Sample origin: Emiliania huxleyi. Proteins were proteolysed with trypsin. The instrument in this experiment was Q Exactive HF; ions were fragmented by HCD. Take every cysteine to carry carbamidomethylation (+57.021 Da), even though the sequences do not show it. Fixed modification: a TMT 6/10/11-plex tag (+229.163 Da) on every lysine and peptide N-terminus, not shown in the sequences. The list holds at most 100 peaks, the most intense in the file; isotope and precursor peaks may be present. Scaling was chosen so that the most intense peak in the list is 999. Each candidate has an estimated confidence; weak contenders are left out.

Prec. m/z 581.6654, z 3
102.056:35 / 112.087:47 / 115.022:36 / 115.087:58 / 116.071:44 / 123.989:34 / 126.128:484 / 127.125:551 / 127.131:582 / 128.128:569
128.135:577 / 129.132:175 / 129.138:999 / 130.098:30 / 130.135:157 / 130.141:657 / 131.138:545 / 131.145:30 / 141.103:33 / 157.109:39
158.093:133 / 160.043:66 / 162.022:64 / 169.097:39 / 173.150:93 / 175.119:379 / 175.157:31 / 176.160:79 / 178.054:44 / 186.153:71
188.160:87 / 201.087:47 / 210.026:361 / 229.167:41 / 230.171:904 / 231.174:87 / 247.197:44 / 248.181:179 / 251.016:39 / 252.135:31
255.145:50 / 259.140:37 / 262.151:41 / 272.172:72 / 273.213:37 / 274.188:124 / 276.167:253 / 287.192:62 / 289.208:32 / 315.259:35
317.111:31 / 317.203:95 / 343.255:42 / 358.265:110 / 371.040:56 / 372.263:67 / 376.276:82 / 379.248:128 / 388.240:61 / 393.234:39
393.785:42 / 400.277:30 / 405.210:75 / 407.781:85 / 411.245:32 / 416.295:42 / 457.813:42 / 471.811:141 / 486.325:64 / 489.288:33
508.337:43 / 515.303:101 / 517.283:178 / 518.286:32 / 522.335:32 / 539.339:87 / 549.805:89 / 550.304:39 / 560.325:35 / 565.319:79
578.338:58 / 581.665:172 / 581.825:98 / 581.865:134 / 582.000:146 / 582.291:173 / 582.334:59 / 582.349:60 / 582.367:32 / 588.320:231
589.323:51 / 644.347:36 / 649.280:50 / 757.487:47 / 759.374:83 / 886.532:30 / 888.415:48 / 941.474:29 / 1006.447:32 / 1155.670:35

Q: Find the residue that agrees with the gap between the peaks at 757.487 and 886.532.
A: A gap of 129.045 fits glutamate (E), residue mass 129.043.

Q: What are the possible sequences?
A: SAEAPATEGAKPR [secure, 98%]

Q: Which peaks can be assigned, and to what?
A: reporter 129.138; tag ion 230.171; reporter 130.141; reporter 127.131; reporter 128.135; reporter 128.128; reporter 127.125; reporter 131.138; reporter 126.128; y(1) 175.119; b(4) 588.320; b(3) 517.283; reporter 129.132; precursor^3+ 581.665; reporter 130.135; precursor^3+ isotope 582.000; y(1)-NH3 158.093; y(5)^2+ 379.248; b(1) 317.203; tag ion isotope 231.174; y(2) 272.172; internal-GAK 486.325; b(2) 388.240; precursor^3+ 2nd isotope 582.334; y(9)^2+ 578.338; b(4) isotope 589.323; y(2)-NH3 255.145; y(5) 757.487; R-NH3 immonium 112.087; y(1)-H2O 157.109; E immonium 102.056; a(4) 560.325; y(9) 1155.670; a(3) 489.288; b(3) isotope 518.286; a(1) 289.208; reporter 131.145; y(6) 886.532

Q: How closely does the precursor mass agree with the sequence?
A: The mass error is +0.9 ppm, as the calculated m/z is 581.6649.

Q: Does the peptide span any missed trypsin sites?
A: The peptide contains none.